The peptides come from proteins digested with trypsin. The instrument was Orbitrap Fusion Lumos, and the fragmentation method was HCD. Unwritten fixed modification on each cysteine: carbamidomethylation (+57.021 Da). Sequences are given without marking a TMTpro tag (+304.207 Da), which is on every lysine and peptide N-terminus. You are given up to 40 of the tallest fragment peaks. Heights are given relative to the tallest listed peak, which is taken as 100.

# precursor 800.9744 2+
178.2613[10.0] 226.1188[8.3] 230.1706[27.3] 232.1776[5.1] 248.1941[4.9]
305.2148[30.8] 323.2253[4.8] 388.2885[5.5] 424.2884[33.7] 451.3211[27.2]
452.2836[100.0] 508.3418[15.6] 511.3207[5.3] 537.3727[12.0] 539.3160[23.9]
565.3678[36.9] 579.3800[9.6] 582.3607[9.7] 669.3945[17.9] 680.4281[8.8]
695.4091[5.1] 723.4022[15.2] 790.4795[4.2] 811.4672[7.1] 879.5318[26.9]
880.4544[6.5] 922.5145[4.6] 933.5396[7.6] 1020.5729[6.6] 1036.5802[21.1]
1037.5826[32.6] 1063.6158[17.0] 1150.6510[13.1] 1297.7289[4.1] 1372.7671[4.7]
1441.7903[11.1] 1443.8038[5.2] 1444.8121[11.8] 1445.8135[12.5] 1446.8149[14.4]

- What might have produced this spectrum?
  * FIPQMTAGK [very high, 99%]

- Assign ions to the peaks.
  452.2836 [b1], 565.3678 [b2], 424.2884 [a1], 305.2148 [whole tag], 451.3211 [y1], 1036.5802 [y7], 508.3418 [y2], 537.3727 [a2], 579.3800 [y3], 680.4281 [y4], 226.1188 [PQ internal], 811.4672 [y5], 790.4795 [b4]